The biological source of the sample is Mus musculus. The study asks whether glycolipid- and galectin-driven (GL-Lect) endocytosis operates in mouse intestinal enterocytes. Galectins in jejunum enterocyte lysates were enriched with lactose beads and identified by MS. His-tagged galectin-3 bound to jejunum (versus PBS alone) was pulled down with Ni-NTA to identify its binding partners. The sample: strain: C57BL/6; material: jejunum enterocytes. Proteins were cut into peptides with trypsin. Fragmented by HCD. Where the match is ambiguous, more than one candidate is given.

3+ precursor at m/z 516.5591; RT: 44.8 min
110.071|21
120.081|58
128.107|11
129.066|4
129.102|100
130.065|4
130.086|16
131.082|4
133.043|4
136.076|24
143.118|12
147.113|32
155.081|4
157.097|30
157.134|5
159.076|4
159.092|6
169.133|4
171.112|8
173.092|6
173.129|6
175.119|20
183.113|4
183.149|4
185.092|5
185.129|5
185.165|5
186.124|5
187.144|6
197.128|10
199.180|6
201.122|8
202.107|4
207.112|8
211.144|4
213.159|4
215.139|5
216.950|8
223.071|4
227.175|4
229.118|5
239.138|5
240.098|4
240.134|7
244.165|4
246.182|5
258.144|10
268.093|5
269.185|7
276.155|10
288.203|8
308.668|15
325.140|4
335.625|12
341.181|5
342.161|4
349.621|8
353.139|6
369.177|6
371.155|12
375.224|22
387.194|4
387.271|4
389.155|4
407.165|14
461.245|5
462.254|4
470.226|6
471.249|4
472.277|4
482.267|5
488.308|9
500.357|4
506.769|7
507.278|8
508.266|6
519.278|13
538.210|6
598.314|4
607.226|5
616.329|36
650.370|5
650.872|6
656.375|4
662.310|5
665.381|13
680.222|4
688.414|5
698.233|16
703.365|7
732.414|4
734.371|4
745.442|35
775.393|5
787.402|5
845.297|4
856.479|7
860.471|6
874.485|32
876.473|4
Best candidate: [Delta:H(2)C(2)]-ENHMC[Carbamidomethyl]FSPGSEVK 0.90
Calculated mass: 1546.6544 Da; Matched intensity: 43%; Cleavages seen: 10 of 12; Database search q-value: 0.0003; Taxon: Mus musculus; Residues whose order the peaks leave open: E1-H3
Matched peaks: 110.071 [imm. H] | 120.081 [imm. F] | 129.102 [y1-H2O] | 130.086 [y1-NH3] | 133.043 [imm. C(cam)] | 147.113 [y1] | 246.182 [y2] | 308.668 [y6²⁺] | 349.621 [b5²⁺] | 371.155 [int(PGSE)] | 375.224 [y3] | 389.155 [b3-H2O] | 407.165 [b3] | 462.254 [y4] | 470.226 [int(PGSEV)] | 519.278 [y5] | 538.210 [b4] | 598.314 [y6-H2O] | 616.329 [y6] | 680.222 [b5-H2O] | 698.233 [b5] | 703.365 [y7] | 845.297 [b6]